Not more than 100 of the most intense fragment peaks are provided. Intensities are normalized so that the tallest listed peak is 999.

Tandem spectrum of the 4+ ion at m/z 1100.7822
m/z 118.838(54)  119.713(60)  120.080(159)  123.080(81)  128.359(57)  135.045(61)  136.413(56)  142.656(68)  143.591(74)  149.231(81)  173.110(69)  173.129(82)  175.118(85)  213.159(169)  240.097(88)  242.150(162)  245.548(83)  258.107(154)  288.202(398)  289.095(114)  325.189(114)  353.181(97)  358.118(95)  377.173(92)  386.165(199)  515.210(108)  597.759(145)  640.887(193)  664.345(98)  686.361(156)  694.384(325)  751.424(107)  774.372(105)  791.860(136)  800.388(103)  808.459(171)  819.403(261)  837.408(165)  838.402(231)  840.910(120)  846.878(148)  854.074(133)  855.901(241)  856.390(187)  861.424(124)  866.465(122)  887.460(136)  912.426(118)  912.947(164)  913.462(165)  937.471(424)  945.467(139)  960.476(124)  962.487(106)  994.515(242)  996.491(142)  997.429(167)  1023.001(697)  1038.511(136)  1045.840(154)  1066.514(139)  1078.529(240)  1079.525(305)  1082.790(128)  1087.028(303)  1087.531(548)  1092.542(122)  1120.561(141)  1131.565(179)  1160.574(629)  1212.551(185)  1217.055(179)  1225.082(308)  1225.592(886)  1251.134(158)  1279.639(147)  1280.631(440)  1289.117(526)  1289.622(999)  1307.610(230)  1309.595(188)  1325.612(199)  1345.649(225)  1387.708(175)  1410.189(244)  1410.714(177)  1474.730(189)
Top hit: EQHIDTIC(cam)QSIQEQIQEFQGNPYIELNQDRLGGDDLR
Assignment confidence: 0.90
Mods: carbamidomethylation on C8
Calculated mass: 4399.0775 Da
Error: +5.0 ppm
Bonds covered: 17 of 36
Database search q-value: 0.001
From protein: SWI/SNF chromatin-remodeling complex subunit SNF5 (SNF5, P18480)
Location: 507-543
Precursor neutral mass: 4399.100 Da
Annotation:
y22++ isotope: 1289.622
y18++: 1023.001
y20++: 1160.574
y19++ isotope: 1087.531
y22++: 1289.117
y22-NH3++: 1280.631
y16++: 937.471
y2: 288.202
y21++: 1225.082
y19++: 1087.028
b7-H2O: 819.403
b14++: 855.901
y19-NH3++: 1078.529
b11-H2O: 1307.610
y23++: 1345.649
b11: 1325.612
QEQ internal: 386.165
b10: 1212.551
b8: 997.429
b7: 837.408
IQ internal: 242.150
imm(F): 120.080
y12++: 686.361
b2: 258.107
b14-H2O++: 846.878
b10-H2O++: 597.759
b13++: 791.860
y28+++: 1092.542
b15++: 912.426
C(cam)Q internal: 289.095
b2-H2O: 240.097
y1: 175.118

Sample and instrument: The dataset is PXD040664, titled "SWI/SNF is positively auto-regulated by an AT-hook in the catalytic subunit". The sample comes from Saccharomyces cerevisiae. The study examines how the AT-hook in the catalytic subunit Snf2 regulates yeast SWI/SNF chromatin remodeling activity. Here, purified yeast SWI/SNF bound to nucleosomes was chemically crosslinked and analysed by crosslinking mass spectrometry to map contacts of the AT-hook with the SnAC and ATPase domains and with histones. Conditions of this sample: material: purified SWI/SNF complex bound to nucleosomes; treatment: BS3 crosslinking; dose: 115 uM BS3; time: 2 h crosslinking. The peptides come from proteins digested with trypsin. Run on LTQ Orbitrap Elite, fragmented with HCD.